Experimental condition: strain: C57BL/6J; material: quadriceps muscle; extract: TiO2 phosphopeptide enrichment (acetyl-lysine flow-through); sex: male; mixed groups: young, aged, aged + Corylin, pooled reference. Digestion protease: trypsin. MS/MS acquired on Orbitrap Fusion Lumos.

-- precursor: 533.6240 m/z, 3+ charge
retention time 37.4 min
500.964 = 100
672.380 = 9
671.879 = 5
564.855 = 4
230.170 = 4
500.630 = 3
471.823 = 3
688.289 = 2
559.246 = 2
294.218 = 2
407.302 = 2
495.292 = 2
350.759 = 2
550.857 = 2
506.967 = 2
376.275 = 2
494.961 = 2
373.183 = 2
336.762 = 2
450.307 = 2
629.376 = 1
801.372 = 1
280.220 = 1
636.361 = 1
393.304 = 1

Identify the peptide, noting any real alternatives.
[TMT6plex]-K[TMT6plex]LLEGEES[Phospho]R
Match probability: 99%
Alternative assignments: nothing close

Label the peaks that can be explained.
294.218 is b1++, 350.759 is b2++, 407.302 is b3++, 471.823 is b4++, 564.855 is b6++, 629.376 is b7++, 373.183 is y3-H3PO4+, 559.246 is y5-H3PO4+, 688.289 is y6-H3PO4+, 801.372 is y7-H3PO4+, 500.964 is precursor-H3PO4+++, 230.170 is tag ion

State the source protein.
Keratin, type II cytoskeletal 7 (Krt7, Q9DCV7), residues 388 to 396 (other genes whose proteins hold it: 4).

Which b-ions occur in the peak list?
b1, b2, b3, b4, b6 and b7.

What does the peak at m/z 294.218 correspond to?
m/z 294.218: b1++, the first residue (K), charge 2+.